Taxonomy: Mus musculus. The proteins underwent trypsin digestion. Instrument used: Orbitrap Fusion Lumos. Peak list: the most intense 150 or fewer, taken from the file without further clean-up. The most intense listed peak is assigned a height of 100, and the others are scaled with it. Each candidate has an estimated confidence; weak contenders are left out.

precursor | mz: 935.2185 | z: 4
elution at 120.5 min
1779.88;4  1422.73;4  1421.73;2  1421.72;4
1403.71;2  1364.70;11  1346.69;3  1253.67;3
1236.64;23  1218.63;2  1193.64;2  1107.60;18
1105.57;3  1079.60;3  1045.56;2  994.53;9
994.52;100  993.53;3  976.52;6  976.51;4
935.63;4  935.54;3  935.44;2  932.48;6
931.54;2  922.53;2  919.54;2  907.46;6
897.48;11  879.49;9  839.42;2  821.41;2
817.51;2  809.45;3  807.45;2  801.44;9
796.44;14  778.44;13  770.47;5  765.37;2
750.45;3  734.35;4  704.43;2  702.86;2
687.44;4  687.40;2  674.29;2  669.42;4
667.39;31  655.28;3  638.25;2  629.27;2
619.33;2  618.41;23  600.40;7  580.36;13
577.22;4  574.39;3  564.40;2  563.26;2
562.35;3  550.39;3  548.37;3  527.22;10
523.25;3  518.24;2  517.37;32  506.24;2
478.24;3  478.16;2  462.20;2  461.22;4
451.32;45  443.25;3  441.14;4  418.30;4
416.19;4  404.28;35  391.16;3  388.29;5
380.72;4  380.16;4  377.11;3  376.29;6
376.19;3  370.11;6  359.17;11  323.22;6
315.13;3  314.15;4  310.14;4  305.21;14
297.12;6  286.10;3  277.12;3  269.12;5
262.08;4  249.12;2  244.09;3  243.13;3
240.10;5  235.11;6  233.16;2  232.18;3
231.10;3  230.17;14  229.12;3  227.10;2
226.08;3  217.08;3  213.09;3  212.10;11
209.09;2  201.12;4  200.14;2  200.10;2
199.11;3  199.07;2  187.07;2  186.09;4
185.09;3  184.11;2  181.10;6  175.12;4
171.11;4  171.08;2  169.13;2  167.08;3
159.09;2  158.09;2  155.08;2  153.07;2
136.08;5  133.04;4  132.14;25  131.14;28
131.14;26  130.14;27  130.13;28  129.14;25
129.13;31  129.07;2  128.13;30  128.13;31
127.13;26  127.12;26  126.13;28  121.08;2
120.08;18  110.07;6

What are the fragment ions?
y1 451.32
y2 580.36
y3 667.39
y4 796.44
y5 897.48
y6 994.53
y8 1193.64
b1 404.28
b2 517.37
b3 618.41
b4 778.44
b5 879.49
b6 994.52
b7 1107.60
b8 1236.64
b9 1364.70
b10 1421.72
b13 1779.88
y2-H2O 562.35
y6-H2O 976.52
y7-NH3 1105.57
b3-H2O 600.40
b6-H2O 976.51
b8-H2O 1218.63
b9-H2O 1346.69
b10-H2O 1403.71
a1 376.29
a4 750.45
a7 1079.60
GP internal 155.08
QG-CO internal 158.09
PT-CO internal 171.11
PT-H2O internal 181.10
PN-CO internal 184.11
QG internal 186.09
TD-H2O internal 199.07
PT internal 199.11
AQ internal 200.10
DL-CO internal 201.12
PN internal 212.10
TE-H2O internal 213.09
TD internal 217.08
EN-H2O internal 226.08
DL internal 229.12
TE internal 231.10
LE internal 243.13
EN internal 244.09
FE-CO internal 249.12
TC[Carbamidomethyl] internal 262.08
GPN internal 269.12
FE internal 277.12
EQG-H2O internal 297.12
EQG internal 315.13
PNF internal 359.17
FLD internal 376.19
C[Carbamidomethyl]TD internal 377.11
FEN internal 391.16
GPNF internal 416.19
FENA internal 462.20
TC[Carbamidomethyl]TD internal 478.16
PNFF internal 506.24
FFLD internal 523.25
PNFFL internal 619.33
PNFFLD internal 734.35
imm F 120.08
imm C(cam) 133.04
cleaved tag 305.21
tag reporter 126.13
tag reporter 127.12
tag reporter 127.13
tag reporter 128.13
tag reporter 128.13
tag reporter 129.13
tag reporter 129.14
tag reporter 130.13
tag reporter 130.14
tag reporter 131.14
tag reporter 131.14
tag reporter 132.14
imm F+i 121.08
b10+i 1422.73

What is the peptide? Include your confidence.
1) [TMTpro]-VLTC[Carbamidomethyl]TDLEQGPNFFLDFENAQPTESEK[TMTpro] [99%]

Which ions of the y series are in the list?
y1, y2, y3, y4, y5, y6 and y8.

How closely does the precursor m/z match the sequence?
The error is +0.6 ppm relative to the theoretical m/z of 935.2180.

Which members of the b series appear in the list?
b1, b2, b3, b4, b5, b6, b7, b8, b9, b10 and b13.